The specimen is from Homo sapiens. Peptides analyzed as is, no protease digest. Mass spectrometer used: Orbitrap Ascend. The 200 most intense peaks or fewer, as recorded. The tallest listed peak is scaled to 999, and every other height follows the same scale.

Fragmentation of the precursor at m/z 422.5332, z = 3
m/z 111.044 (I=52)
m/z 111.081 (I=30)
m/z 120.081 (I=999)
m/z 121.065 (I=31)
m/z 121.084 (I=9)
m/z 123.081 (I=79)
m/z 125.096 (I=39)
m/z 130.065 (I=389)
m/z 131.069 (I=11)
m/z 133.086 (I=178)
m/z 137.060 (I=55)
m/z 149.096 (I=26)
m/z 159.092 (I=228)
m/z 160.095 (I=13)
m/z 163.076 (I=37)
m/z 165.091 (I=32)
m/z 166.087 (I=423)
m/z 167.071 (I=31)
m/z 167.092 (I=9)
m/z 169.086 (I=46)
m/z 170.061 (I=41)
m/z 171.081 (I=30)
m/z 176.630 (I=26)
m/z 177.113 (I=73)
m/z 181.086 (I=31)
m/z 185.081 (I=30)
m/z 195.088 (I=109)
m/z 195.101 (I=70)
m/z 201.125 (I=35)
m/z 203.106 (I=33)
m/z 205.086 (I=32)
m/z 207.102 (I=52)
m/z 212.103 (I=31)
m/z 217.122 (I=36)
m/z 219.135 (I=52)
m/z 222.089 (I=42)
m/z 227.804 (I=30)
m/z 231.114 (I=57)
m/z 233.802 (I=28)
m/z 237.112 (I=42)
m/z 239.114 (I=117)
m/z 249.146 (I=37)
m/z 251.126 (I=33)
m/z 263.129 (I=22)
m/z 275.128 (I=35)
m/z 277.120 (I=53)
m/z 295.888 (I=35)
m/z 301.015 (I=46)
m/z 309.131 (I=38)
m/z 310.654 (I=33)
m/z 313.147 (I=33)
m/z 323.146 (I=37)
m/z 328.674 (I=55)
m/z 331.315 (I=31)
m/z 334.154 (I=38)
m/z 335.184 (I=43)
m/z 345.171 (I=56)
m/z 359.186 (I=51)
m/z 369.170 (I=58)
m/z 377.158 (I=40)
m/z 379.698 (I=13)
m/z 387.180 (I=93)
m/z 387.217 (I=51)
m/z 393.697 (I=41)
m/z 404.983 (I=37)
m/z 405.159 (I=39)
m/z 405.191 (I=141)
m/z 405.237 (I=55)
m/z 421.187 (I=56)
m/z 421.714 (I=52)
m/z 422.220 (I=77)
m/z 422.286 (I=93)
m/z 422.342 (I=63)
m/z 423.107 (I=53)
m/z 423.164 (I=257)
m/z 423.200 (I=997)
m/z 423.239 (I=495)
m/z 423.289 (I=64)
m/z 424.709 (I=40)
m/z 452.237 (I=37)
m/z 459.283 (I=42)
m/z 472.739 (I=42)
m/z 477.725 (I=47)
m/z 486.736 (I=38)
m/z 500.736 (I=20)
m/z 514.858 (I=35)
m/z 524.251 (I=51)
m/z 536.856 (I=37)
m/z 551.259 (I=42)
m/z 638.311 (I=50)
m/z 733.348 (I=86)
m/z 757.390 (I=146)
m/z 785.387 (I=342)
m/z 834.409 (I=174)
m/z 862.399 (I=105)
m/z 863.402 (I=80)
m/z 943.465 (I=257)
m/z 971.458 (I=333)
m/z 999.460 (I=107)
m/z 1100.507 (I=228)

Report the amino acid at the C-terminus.
F = phenylalanine.

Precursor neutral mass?
1264.578 Da, where the mass equals 3 times (m/z − 1.00728).

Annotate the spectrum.
166.09 (y1), 239.11 (b2), 452.24 (b4), 638.31 (b5), 785.39 (b6), 971.46 (b7), 1100.51 (b8), 277.12 (y2-H2O), 310.65 (b5-H2O++), 477.73 (b7-NH3++), 757.39 (a6), 943.47 (a7), 167.09 (internal HG-CO), 195.09 (internal HG), 334.15 (internal WF), 120.08 (immonium F), 159.09 (immonium W), 121.08 (immonium F 13C), 160.10 (immonium W 13C)

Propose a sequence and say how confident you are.
THGRWFWEF
Reliability: 99%
Not ruled out: none in contention